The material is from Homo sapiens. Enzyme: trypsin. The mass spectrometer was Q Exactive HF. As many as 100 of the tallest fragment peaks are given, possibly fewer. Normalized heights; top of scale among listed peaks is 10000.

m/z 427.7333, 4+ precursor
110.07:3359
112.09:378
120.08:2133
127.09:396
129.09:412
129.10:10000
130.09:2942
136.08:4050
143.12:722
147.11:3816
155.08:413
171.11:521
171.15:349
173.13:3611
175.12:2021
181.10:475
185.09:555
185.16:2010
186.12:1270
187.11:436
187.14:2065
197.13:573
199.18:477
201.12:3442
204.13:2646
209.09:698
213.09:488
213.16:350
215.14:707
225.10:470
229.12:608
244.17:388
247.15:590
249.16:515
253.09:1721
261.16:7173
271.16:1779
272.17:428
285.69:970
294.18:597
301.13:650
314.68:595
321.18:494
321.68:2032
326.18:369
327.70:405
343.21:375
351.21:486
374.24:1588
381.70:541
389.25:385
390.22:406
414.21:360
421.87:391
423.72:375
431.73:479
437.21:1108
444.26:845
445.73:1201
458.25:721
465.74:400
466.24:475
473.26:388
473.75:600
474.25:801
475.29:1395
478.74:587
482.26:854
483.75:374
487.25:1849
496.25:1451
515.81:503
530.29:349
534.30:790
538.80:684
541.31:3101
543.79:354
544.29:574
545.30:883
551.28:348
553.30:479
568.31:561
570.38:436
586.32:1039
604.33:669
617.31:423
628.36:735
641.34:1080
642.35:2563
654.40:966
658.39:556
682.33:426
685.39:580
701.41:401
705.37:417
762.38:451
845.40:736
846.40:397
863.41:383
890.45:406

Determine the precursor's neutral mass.
Take the m/z, subtract 1.00728, multiply what remains by 4, and you get 1706.904 Da.

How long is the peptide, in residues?
Its length is 15 residues.

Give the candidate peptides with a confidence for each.
KYLYHGQTLETLGGK
Confidence: 99%

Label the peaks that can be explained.
y_1+ +K at 147.11, y_2+ +G at 204.13, y_3+ +G at 261.16, y_4+ +L at 374.24, y_6+ +ET at 604.33, b_4+ at 568.31, b_5+ +H at 705.37, b_6++ +G at 381.70, b_7+ +Q at 890.45, b_7++ at 445.73, b_8++ +T at 496.25, b_10++ +LE at 617.31, y_1-H2O+ at 129.10, y_1-NH3+ at 130.09, y_2-H2O+ at 186.12, y_2-NH3+ at 187.11, y_6-H2O+ at 586.32, b_4-NH3+ at 551.28, b_7-NH3++ at 437.21, b_8-H2O++ at 487.25, b_9-H2O++ at 543.79, b_9-NH3++ at 544.29, int(LYH) at 414.21, imm H at 110.07, imm Y at 136.08

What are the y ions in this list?
y1, y2, y3, y4 and y6.

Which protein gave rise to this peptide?
Transforming growth factor-beta-induced protein ig-h3 (TGFBI, Q15582), residues 447 to 461.

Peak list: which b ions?
b4, b5, b6, b7, b8 and b10.